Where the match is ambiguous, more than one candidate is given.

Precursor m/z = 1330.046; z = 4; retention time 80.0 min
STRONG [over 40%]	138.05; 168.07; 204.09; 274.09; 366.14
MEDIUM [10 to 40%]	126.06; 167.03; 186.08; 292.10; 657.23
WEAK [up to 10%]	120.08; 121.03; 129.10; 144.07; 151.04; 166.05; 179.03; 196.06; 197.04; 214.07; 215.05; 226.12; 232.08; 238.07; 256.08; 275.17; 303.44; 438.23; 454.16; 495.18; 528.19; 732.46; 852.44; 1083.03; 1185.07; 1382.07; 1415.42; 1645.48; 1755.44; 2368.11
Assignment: no confident match
Observed mass: 5316.155 Da

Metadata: The study's record names Homo sapiens and Mycobacterium tuberculosis H37Rv. The sample: material: exhaled breath condensate; extract: total protein, trypsin digest. Proteolysis was carried out with trypsin. Recorded on Q Exactive HF-X.